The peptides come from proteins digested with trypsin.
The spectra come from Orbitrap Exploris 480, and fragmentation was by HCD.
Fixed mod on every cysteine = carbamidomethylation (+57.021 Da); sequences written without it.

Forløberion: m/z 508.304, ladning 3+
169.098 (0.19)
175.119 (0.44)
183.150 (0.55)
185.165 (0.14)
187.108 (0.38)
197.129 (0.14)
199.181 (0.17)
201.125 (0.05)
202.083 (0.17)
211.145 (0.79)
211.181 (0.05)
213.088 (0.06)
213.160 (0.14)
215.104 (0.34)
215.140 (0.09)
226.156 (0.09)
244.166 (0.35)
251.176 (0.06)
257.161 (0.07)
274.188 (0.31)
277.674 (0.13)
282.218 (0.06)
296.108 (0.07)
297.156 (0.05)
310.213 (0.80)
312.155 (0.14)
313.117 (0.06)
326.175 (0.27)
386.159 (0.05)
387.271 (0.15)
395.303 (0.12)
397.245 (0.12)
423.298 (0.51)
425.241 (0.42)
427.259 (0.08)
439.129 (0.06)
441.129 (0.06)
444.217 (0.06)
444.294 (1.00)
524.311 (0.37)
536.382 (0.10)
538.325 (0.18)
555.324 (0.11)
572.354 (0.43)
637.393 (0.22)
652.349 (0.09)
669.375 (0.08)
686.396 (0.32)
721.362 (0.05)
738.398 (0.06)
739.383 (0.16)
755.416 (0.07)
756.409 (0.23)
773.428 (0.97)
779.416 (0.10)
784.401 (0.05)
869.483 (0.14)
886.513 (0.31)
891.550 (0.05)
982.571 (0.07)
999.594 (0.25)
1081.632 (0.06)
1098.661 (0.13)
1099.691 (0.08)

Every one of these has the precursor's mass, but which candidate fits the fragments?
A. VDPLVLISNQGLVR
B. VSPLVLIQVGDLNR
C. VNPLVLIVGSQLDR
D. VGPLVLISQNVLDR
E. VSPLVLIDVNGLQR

Answer A: VDPLVLISNQGLVR.

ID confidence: 99%
Fragment ions: y1 = 175.12 | y2 = 274.19 | y3 = 387.27 | y4 = 444.29 | y5 = 572.35 | y6 = 686.40 | y7 = 773.43 | y8 = 886.51 | y9 = 999.59 | y10 = 1098.66 | b2 = 215.10 | b3 = 312.16 | b4 = 425.24 | b5 = 524.31 | b6 = 637.39 | y2-NH3 = 257.16 | y5-NH3 = 555.32 | y6-NH3 = 669.38 | y7-H2O = 755.42 | y7-NH3 = 756.41 | y8-NH3 = 869.48 | y9-NH3 = 982.57 | y10-NH3 = 1081.63 | a2 = 187.11 | a4 = 397.25 | int. PL-CO = 183.15 | int. LV-CO = 185.17 | int. IS = 201.13 | int. SN = 202.08 | int. PL = 211.15 | int. DP = 213.09 | int. LV = 213.16 | int. PLV = 310.21 | int. PLVL = 423.30 | int. PLVLI = 536.38